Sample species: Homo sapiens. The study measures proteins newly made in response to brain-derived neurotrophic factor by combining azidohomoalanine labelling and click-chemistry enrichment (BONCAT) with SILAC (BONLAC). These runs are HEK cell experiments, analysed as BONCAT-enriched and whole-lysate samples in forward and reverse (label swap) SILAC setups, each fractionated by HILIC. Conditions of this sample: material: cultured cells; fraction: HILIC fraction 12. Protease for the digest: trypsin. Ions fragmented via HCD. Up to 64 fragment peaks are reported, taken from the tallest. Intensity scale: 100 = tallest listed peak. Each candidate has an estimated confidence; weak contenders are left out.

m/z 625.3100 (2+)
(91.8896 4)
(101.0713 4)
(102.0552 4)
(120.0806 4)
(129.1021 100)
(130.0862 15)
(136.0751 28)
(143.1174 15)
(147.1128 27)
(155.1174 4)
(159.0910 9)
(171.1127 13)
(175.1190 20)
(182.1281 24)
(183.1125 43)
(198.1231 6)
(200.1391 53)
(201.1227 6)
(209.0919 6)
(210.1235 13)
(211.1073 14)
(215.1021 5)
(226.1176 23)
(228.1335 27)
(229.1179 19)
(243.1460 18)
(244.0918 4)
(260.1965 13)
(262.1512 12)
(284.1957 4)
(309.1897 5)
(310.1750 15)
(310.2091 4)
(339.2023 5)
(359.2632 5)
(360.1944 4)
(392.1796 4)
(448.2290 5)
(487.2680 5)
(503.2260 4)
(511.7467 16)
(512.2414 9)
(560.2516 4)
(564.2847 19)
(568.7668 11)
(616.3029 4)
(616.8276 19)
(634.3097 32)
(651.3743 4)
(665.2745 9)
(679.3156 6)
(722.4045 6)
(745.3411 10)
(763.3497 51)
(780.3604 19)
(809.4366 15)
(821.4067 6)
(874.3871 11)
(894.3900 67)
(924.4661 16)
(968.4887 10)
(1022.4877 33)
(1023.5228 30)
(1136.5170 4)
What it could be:
- INKMEWWSR, probability 99%
Modified residues: none | Formula: C57H84N16O14S | Theoretical neutral mass: 1248.6074 Da | Matched intensity: 40% | Source protein: Nuclear migration protein nudC (NUDC, Q9Y266) | Protein positions: 248-256 | Residues the ladder does not order: none
Fragment assignments:
E immonium	102.0552
W immonium	159.0910
y1	175.1190
a2	200.1391
b2-H2O	210.1235
b2-NH3	211.1073
b2	228.1335
y2	262.1512
b3-NH3	339.2023
y3	448.2290
b4	487.2680
internal NKME	503.2260
y7++	511.7467
y8-NH3++	560.2516
y8++	568.7668
y4	634.3097
y5-H2O	745.3411
y5	763.3497
y6	894.3900
y7	1022.4877
y8	1136.5170